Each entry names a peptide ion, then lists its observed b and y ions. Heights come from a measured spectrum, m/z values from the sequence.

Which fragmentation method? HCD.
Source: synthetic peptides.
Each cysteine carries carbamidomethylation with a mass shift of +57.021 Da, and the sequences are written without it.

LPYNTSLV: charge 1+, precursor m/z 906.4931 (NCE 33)
118.086 2 y1
211.144 100 b2
231.170 9 y2
318.202 8 y3
374.207 47 b3
488.250 91 b4
589.298 34 b5
676.330 40 b6
789.414 9 b7
793.409 30 y7

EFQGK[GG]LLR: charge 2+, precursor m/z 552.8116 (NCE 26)
175.119 27 y1
277.118 11 b2
288.203 24 y2
350.727 2 y5^2+
401.287 37 y3
405.177 6 b3
414.756 20 y6^2+
488.290 16 y7^2+
643.425 14 y4
700.446 100 y5
704.336 2 b5
817.420 2 b6
828.505 51 y6
930.504 3 b7
975.573 1 y7

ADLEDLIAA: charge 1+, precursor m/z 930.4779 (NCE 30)
187.071 12 b2
300.155 57 b3
429.198 34 b4
544.225 84 b5
657.309 100 b6
770.393 13 b7
841.430 14 b8

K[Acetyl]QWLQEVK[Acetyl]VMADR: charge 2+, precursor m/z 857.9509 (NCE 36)
175.119 50 y1
290.146 5 y2
299.171 100 b2
361.183 17 y3
428.222 5 b6^2+
485.251 53 b3
492.223 28 y4
591.292 27 y5
598.335 5 b4
761.397 34 y6
860.466 44 y7
989.508 56 y8
1117.567 80 y9
1230.651 62 y10
1416.730 85 y11

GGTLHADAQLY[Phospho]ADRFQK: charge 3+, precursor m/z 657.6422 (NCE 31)
115.050 1 b2
147.113 45 y1
216.098 39 b3
275.171 8 y2
289.674 26 y4^2+
329.182 3 b4
347.188 2 y5^2+
362.175 7 b8^2+
382.706 12 y6^2+
422.240 10 y3
426.204 14 b9^2+
466.241 38 b5
482.746 2 b10^2+
504.221 18 y7^2+
537.278 19 b6
560.763 38 y8^2+
578.341 25 y4
624.792 7 y9^2+
652.305 65 b7
660.311 22 y10^2+
693.368 23 y5
717.824 22 y11^2+
723.342 41 b8
753.343 87 y12^2+
764.405 62 y6
775.343 17 b14^2+
821.872 100 y13^2+
848.878 18 b15^2+
851.401 80 b9
878.414 12 y14^2+
912.907 34 b16^2+
964.485 26 b10
1007.435 70 y7
1120.519 29 y8
1248.577 3 y9
1393.578 6 b13
1434.641 3 y11

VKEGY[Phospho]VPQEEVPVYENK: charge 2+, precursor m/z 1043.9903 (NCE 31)
147.113 1 y1
228.171 9 b2
261.156 16 y2
357.213 10 b3
390.198 10 y3
414.235 1 b4
553.262 25 y4
652.330 4 y5
657.264 30 b5
666.328 2 y11^2+
749.383 100 y6
756.333 59 b6
848.451 11 y7
853.386 3 b7
977.494 7 y8
981.444 6 b8
994.456 8 y16^2+
1106.536 8 y9
1110.487 2 b9
1239.529 12 b10
1331.648 77 y11
1338.598 32 b11
1430.716 8 y12
1534.719 7 b13
1730.767 2 y14

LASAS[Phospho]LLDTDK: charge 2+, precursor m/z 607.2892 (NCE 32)
147.113 38 y1
185.128 100 b2
262.140 13 y2
272.160 16 b3
363.187 40 y3
478.214 66 y4
591.298 62 y5
704.383 42 y6
871.381 41 y7
1029.450 47 y9
1100.487 25 y10

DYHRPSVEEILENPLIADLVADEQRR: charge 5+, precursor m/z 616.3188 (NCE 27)
175.119 1 y1
294.664 2 y4^2+
437.230 1 y7^2+
490.240 2 b12^3+
492.730 1 b8^2+
493.773 9 y8^2+
499.279 19 y13^3+
528.255 2 b13^3+
537.293 2 y14^3+
551.286 14 y9^2+
557.252 23 b9^2+
560.606 2 b14^3+
572.258 3 b4
586.805 49 y10^2+
588.321 4 y4
598.300 1 b15^3+
613.794 37 b10^2+
643.347 100 y11^2+
670.336 23 b11^2+
699.889 15 y12^2+
734.857 30 b12^2+
748.415 30 y13^2+
791.878 52 b13^2+
805.436 6 y14^2+
840.405 1 b14^2+
855.411 1 b7
869.958 2 y15^2+
896.947 2 b15^2+
1113.496 4 b9
1226.580 3 b10

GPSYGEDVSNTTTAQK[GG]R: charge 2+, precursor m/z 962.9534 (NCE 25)
175.119 11 y1
242.114 7 b3
405.177 5 b4
417.257 8 y2
545.315 20 y3
591.241 14 b6
616.353 19 y4
706.268 19 b7
717.400 20 y5
760.869 17 y13^2+
805.336 22 b8
818.448 25 y6
842.400 44 y14^2+
885.916 13 y15^2+
892.368 8 b9
919.496 27 y7
934.443 14 y16^2+
1033.538 29 y8
1107.459 5 b11
1120.571 100 y9
1219.639 27 y10
1334.666 38 y11
1463.708 10 y12
1520.730 19 y13
1770.825 4 y15

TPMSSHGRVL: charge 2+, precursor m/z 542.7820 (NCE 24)
132.102 11 y1
199.108 16 b2
330.148 8 b3
417.180 10 b4
427.701 16 b8^2+
443.732 76 y8^2+
444.293 23 y4
477.235 42 b9^2+
492.258 100 y9^2+
581.352 29 y5
641.271 10 b6
668.384 25 y6
755.416 47 y7
886.456 32 y8

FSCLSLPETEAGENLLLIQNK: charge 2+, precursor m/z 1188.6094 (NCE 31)
147.113 3 y1
235.108 5 b2
261.156 17 y2
389.214 22 y3
395.138 25 b3
502.298 25 y4
508.222 7 b4
615.382 29 y5
708.339 7 b6
728.466 15 y6
834.944 8 y15^2+
841.551 6 y7
955.594 11 y8
1141.658 12 y10
1212.695 14 y11
1341.737 7 y12
1442.785 8 y13
1668.880 100 y15
1781.964 8 y16
1868.996 5 y17